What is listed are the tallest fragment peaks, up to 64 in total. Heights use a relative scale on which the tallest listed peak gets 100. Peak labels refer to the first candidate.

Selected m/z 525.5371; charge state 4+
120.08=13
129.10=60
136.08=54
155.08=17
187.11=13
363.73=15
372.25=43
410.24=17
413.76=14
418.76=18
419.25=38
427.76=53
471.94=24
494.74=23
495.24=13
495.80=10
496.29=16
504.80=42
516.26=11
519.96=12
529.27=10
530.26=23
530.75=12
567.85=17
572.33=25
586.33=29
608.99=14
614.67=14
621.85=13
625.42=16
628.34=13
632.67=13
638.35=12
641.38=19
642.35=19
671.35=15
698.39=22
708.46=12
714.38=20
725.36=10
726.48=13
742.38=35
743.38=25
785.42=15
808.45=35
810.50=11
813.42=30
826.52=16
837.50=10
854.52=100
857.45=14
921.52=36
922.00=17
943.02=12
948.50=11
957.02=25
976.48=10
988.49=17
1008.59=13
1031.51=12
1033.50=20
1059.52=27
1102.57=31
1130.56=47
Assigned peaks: 187.11 (y2), 529.27 (y5), 642.35 (y6), 857.45 (y8), 625.42 (b5), 363.73 (b6++), 854.52 (b7), 427.76 (b7++), 1008.59 (b9), 504.80 (b9++), 586.33 (b10++), 621.85 (b11++), 614.67 (b16+++), 957.02 (b17++), 638.35 (b17+++), 1130.56 (y11-H2O), 837.50 (b7-NH3), 418.76 (b7-H2O++), 419.25 (b7-NH3++), 495.80 (b9-H2O++), 496.29 (b9-NH3++), 948.50 (b17-NH3++), 826.52 (a7), 155.08 (internal-PG), 136.08 (immonium Y)
Peptide candidates:
#1 KVRIQTQPGYANTLRDAAP (99%)
Mods: none
Precursor mass error: -4.3 ppm
Matched intensity: 44%
Species: Homo sapiens
Neutral mass: 2098.119 Da

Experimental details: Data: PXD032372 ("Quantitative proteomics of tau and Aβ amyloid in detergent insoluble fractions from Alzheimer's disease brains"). The sample was obtained from Homo sapiens. Experimental condition: material: frontal cortex; clinical group: Alzheimer's disease. The peptides come from proteins digested with Lys-N. Setup: Orbitrap Eclipse, HCD.